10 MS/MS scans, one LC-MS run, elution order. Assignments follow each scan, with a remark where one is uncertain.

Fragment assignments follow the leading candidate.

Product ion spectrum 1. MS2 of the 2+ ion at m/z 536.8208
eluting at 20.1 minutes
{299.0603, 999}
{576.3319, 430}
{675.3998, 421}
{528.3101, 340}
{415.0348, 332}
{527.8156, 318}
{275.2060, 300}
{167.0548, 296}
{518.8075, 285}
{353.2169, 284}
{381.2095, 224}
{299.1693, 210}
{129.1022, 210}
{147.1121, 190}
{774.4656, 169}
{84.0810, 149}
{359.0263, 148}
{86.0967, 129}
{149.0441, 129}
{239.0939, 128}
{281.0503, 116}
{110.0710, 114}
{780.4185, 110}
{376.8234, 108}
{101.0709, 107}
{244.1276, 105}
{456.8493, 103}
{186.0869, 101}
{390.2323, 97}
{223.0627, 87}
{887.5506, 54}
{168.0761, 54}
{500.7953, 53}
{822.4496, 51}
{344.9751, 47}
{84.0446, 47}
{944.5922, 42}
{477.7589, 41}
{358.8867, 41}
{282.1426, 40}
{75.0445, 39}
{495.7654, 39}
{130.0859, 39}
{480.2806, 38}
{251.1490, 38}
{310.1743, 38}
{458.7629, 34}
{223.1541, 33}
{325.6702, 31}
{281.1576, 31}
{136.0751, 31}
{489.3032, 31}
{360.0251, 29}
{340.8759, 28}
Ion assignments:
147.1121 → y1 +K
275.2060 → y2 +K
390.2323 → y3 +D
489.3032 → y4 +V
576.3319 → y5 +S
675.3998 → y6 +V
774.4656 → y7 +V
887.5506 → y8 +L
186.0869 → b2 +QG
299.1693 → b3 +L
129.1022 → y1-H2O
130.0859 → y1-NH3
168.0761 → b2-H2O
281.1576 → b3-H2O
282.1426 → b3-NH3
381.2095 → b4-NH3
480.2806 → b5-NH3
780.4185 → b8-H2O
101.0709 → a1
527.8156 → p-H2O++
528.3101 → p-NH3++
244.1276 → int DK
84.0446 → imm Q-NH3
84.0810 → imm K-NH3
86.0967 → imm L/I
First choice: QGLVVSVDKK
P(correct): 99%
Molecular formula: C47H85N13O15 | Explained intensity: 51%

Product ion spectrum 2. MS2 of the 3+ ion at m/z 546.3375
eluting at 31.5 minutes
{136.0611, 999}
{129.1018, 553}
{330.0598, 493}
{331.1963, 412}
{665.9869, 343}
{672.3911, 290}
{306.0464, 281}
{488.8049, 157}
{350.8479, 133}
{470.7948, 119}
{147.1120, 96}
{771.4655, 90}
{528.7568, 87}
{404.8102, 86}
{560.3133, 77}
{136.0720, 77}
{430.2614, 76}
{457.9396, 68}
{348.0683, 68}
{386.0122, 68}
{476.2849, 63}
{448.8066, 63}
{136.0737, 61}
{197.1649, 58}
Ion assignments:
147.1120 → y1 +K
331.1963 → y3 +PS
430.2614 → y4 +V
672.3911 → y6 +IE
771.4655 → y7 +V
129.1018 → y1-H2O
First choice: KLTKPINAVIEVPSK
P(correct): 90%
Molecular formula: C75H133N19O21 | Explained intensity: 31%

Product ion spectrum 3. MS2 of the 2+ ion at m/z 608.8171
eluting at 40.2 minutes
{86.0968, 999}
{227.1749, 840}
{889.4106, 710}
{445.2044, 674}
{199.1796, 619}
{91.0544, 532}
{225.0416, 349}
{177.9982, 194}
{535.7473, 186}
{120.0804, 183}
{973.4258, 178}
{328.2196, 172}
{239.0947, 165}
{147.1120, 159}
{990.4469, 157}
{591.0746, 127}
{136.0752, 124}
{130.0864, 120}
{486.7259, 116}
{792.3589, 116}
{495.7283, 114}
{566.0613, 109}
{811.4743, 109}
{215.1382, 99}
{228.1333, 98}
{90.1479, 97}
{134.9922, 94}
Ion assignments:
147.1120 → y1 +K
792.3589 → y7
889.4106 → y8 +P
445.2044 → y8++
990.4469 → y9 +T
495.7283 → y9++
227.1749 → b2 +LL
328.2196 → b3 +T
130.0864 → y1-NH3
973.4258 → y9-NH3
486.7259 → y9-H2O++
199.1796 → a2
215.1382 → int LT
86.0968 → imm L/I
First choice: LLTPQDMEAAK
P(correct): 90%
Molecular formula: C52H89N13O18S | Explained intensity: 68%

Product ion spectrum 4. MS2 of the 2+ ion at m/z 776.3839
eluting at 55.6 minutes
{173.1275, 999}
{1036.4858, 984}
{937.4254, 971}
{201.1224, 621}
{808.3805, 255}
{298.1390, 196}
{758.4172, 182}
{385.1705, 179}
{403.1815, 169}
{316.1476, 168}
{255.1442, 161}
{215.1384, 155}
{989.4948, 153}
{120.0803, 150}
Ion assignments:
808.3805 → y7
937.4254 → y8 +E
1036.4858 → y9 +V
201.1224 → b2 +SL
316.1476 → b3 +D
403.1815 → b4 +S
298.1390 → b3-H2O
385.1705 → b4-H2O
173.1275 → a2
First choice: SLDSLVEMNSSLEK
P(correct): 90%
Molecular formula: C64H110N16O26S | Explained intensity: 85%

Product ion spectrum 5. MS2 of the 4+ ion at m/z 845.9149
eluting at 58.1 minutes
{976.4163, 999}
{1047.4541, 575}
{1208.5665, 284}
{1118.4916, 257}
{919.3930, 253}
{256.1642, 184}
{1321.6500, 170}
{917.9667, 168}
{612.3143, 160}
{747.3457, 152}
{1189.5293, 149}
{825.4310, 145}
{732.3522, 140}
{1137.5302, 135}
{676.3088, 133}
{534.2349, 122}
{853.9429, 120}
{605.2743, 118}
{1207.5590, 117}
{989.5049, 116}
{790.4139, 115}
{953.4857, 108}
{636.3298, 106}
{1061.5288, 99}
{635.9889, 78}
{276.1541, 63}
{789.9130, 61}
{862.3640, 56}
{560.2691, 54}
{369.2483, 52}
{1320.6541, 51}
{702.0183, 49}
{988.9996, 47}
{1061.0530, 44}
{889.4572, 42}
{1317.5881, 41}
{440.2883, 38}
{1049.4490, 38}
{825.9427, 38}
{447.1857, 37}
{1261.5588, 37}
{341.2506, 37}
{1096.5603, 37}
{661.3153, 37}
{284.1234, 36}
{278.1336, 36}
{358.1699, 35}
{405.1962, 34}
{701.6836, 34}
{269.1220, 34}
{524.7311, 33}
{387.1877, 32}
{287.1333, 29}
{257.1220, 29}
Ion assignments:
276.1541 → y2 +EK
405.1962 → y3 +E
534.2349 → y4 +E
605.2743 → y5 +A
676.3088 → y6 +A
747.3457 → y7 +A
862.3640 → y8 +D
919.3930 → y9 +G
976.4163 → y10 +G
1047.4541 → y11 +A
1118.4916 → y12 +A
1189.5293 → y13 +A
1317.5881 → y15 +GA
789.9130 → b15++
825.4310 → b16++ +A
853.9429 → b17++ +G
889.4572 → b18++ +A
917.9667 → b19++ +G
612.3143 → b19+++
953.4857 → b20++ +A
635.9889 → b20+++
988.9996 → b21++ +A
1096.5603 → b24++ +SGA
387.1877 → y3-H2O
257.1220 → int AGAG
287.1333 → int GAAS
790.4139 → b15++ 13C
First choice: DLKEILSGFHNAGPVAGAGAASGAAAAGGDAAAEEEK
P(correct): 99%
Molecular formula: C143H226N42O53 | Explained intensity: 67%

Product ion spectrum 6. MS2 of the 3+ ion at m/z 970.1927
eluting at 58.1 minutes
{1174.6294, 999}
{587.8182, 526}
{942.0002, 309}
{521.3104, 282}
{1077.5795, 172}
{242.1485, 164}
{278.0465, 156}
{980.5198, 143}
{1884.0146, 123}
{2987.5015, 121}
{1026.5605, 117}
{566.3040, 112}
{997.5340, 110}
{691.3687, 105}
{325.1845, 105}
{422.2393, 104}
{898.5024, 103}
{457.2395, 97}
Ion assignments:
566.3040 → y5
980.5198 → y9
1077.5795 → y10 +P
1174.6294 → y11 +P
587.8182 → y11++
942.0002 → y18++
242.1485 → b2 +LQ
898.5024 → b8
1026.5605 → b9 +Q
997.5340 → y19-NH3++
325.1845 → b3-H2O
422.2393 → int PPLN
457.2395 → int SQQI
First choice: LQTVSQQIQPPLNVSTPPPGIFGPQHK
P(correct): 90%
Molecular formula: C132H210N36O38 | Explained intensity: 80%

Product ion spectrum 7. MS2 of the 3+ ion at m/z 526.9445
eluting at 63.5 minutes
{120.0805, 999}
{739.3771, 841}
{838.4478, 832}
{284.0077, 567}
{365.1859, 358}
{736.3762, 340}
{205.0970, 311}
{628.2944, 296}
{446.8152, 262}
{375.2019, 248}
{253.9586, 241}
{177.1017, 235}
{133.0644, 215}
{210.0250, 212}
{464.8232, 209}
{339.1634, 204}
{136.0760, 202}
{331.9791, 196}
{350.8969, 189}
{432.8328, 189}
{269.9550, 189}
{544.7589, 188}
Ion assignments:
365.1859 → y3 +SMK
739.3771 → y6 +FQV
838.4478 → y7 +V
628.2944 → b6
375.2019 → int VFQ
120.0805 → imm F
First choice: VEDGNILVFQVSMK
P(correct): 90%
Molecular formula: C70H115N17O22S | Explained intensity: 48%

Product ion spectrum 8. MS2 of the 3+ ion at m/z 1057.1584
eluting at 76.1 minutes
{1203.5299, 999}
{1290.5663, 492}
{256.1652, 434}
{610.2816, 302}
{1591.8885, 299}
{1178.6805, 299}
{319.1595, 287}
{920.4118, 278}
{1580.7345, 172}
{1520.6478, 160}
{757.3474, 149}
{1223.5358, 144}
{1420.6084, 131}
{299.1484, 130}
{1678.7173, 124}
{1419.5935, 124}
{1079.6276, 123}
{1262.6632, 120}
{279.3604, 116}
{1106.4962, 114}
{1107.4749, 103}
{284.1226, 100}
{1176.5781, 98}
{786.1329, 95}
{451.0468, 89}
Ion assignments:
319.1595 → y3 +DGK
610.2816 → y5 +YQ
757.3474 → y6 +F
920.4118 → y7 +Y
1203.5299 → y10 +PGE
1290.5663 → y11 +S
1419.5935 → y12 +E
1520.6478 → y13 +T
1678.7173 → y15 +GT
256.1652 → b3 +ALA
1176.5781 → b13
284.1226 → int PGE
1420.6084 → y12 13C
First choice: ALALGSSTVMMGGMLAGTTESPGEYFYQDGK
P(correct): 90%
Molecular formula: C137H213N33O47S3 | Explained intensity: 67%

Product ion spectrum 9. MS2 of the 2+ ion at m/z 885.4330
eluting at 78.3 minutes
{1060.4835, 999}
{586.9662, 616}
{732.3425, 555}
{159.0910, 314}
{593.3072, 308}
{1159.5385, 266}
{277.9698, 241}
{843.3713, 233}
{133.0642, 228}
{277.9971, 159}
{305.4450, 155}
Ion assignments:
732.3425 → y6
1060.4835 → y9 +AEQ
1159.5385 → y10 +V
843.3713 → y7-NH3
593.3072 → b5-H2O
159.0910 → imm W
First choice: [Gln->pyro-Glu]-QLLSWVAEQPTEEEK
P(correct): 60%
Also possible: anything else [40%]

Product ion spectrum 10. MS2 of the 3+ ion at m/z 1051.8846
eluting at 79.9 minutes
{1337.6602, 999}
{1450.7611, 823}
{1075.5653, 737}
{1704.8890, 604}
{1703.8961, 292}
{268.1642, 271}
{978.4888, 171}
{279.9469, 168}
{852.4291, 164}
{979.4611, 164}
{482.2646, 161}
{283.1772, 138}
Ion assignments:
978.4888 → y9
1075.5653 → y10 +P
1703.8961 → y16
852.4291 → y16++
1337.6602 → b12
1450.7611 → b13 +L
268.1642 → int LPG
First choice: TRGGLTYNDFLVLPGLVDFPSSEVSLQTK
P(correct): 60%
Also possible: anything else [40%]

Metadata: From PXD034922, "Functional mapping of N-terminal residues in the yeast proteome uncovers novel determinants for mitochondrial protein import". Sample source (organism): Saccharomyces cerevisiae. IgG affinity purification of protein A-tagged NAT subunits with ribosomes; overnight trypsin digestion; nanoLC C18 50 cm column, 98 min gradient; Q Exactive Plus, positive mode, Top20 data-dependent HCD. The sample: strain: BY4741; material: cells; genotype: MAK3-protein A tagged; treatment: bait Mak3p (NatC); extract: IgG affinity purification of translating ribosomes (sel-TRAP). Protein cleavage by trypsin. Fragmentation by HCD.